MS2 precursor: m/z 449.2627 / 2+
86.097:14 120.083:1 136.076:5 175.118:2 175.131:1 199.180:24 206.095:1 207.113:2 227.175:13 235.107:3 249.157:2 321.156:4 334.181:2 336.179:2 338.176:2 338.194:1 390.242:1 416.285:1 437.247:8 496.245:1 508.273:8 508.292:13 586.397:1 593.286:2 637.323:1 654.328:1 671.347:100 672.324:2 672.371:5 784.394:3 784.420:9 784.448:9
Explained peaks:
- 175.12: y1
- 338.18: y2
- 437.25: y3
- 508.29: y4
- 671.35: y5
- 336.18: y5^2
- 784.45: y6
- 227.18: b2
- 390.24: b3
- 321.16: y2-17
- 654.33: y5-17
- 199.18: a2
- 207.11: int. YA-28
- 235.11: int. YA
- 86.10: L/I immonium
- 136.08: Y immonium
Best candidate: LLYAVYR
Match probability: 0.99
Modifications: none | Elemental formula: C44H68N10O10 | Error: -1.3 ppm | Share of listed intensity explained: 83% | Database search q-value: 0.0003 | Observed mass: 896.511 Da | Residues whose order the peaks leave open: none

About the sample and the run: Organism of origin: Homo sapiens. Protease used: trypsin. Mass spectrometer used: TripleTOF 5600.